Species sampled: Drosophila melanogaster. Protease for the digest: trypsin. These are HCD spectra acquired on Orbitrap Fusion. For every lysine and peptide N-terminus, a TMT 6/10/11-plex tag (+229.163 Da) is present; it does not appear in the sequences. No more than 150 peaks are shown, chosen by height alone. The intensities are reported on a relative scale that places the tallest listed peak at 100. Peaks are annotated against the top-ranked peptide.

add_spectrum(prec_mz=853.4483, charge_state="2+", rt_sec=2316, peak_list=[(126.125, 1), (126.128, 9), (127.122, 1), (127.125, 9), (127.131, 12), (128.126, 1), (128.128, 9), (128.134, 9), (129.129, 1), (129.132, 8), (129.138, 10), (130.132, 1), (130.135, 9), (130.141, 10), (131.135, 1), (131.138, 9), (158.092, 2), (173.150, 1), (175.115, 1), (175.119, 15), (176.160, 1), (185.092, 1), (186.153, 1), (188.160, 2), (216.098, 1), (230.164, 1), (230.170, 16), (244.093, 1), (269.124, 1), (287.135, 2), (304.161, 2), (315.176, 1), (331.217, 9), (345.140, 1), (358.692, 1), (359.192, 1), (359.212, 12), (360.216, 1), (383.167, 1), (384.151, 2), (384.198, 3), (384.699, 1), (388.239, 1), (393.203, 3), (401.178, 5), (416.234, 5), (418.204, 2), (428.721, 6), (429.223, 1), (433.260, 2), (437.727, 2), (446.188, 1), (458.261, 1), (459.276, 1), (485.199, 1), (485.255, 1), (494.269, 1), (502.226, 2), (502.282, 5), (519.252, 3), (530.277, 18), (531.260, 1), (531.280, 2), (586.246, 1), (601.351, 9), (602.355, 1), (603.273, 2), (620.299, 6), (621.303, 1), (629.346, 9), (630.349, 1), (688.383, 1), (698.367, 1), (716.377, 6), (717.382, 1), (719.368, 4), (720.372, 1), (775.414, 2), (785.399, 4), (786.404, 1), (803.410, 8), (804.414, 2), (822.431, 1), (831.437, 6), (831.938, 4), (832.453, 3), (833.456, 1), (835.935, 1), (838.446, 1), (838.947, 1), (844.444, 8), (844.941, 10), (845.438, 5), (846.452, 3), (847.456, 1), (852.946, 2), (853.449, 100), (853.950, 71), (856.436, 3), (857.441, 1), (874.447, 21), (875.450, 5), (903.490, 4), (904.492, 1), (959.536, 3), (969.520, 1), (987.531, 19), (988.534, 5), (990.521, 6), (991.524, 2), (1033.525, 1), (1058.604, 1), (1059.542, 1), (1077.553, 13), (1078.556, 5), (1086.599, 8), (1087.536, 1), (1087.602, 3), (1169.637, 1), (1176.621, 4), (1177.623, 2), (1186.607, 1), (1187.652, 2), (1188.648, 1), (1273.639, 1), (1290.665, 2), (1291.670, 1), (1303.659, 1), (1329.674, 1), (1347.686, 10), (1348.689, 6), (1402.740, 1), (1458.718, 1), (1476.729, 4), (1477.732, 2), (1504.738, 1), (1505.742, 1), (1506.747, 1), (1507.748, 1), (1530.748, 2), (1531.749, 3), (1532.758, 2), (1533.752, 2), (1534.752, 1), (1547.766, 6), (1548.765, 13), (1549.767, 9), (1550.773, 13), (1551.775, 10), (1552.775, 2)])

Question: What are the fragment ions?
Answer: 175.119 [y1 +R]; 304.161 [y2 +E]; 418.204 [y3 +N]; 519.252 [y4 +T]; 620.299 [y5 +T]; 719.368 [y6 +V]; 832.453 [y7 +L]; 903.490 [y8 +A]; 990.521 [y9 +S]; 1077.553 [y10 +S]; 1176.621 [y11 +V]; 1290.665 [y12 +N]; 1347.686 [y13 +G]; 359.212 [b1 +E]; 416.234 [b2 +G]; 530.277 [b3 +N]; 629.346 [b4 +V]; 716.377 [b5 +S]; 803.410 [b6 +S]; 874.447 [b7 +A]; 987.531 [b8 +L]; 1086.599 [b9 +V]; 1187.652 [b10 +T]; 1402.740 [b12 +TN]; 158.092 [y1-NH3]; 287.135 [y2-NH3]; 401.178 [y3-NH3]; 502.226 [y4-NH3]; 603.273 [y5-NH3]; 1059.542 [y10-H2O]; 1273.639 [y12-NH3]; 1329.674 [y13-H2O]; 698.367 [b5-H2O]; 785.399 [b6-H2O]; 856.436 [b7-H2O]; 969.520 [b8-H2O]; 1169.637 [b10-H2O]; 331.217 [a1]; 388.239 [a2]; 502.282 [a3]; 601.351 [a4]; 688.383 [a5]; 775.414 [a6]; 846.452 [a7]; 959.536 [a8]; 1058.604 [a9]; 844.444 [parent-H2O^2]; 844.941 [parent-NH3^2]; 853.449 [parent^2]; 216.098 [internal TN]; 244.093 [internal NE]; 345.140 [internal TNE]; 359.192 [internal SSAL]; 446.188 [internal TTNE]; 230.170 [whole tag]; 126.125 [tag reporter]; 126.128 [tag reporter]; 127.122 [tag reporter]; 127.125 [tag reporter]; 127.131 [tag reporter]; 128.126 [tag reporter]; 128.128 [tag reporter]; 128.134 [tag reporter]; 129.129 [tag reporter]; 129.132 [tag reporter]; 129.138 [tag reporter]; 130.132 [tag reporter]; 130.135 [tag reporter]; 130.141 [tag reporter]; 131.135 [tag reporter]; 131.138 [tag reporter]; 360.216 [b1 13C]; 531.280 [b3 13C]; 602.355 [a4 13C]; 621.303 [y5 13C]; 630.349 [b4 13C]; 717.382 [b5 13C]; 720.372 [y6 13C]; 786.404 [b6-H2O 13C]; 804.414 [b6 13C]; 833.456 [y7 13C]; 845.438 [parent-NH3^2 13C]; 847.456 [a7 13C]; 853.950 [parent^2 13C]; 857.441 [b7-H2O 13C]; 875.450 [b7 13C]; 904.492 [y8 13C]; 988.534 [b8 13C]; 991.524 [y9 13C]; 1078.556 [y10 13C]; 1087.602 [b9 13C]; 1177.623 [y11 13C]; 1188.648 [b10 13C]; 1291.670 [y12 13C]; 1348.689 [y13 13C]

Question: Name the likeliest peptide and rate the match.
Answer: EGNVSSALVTTNER
Match confidence: firm
Runners-up: nothing close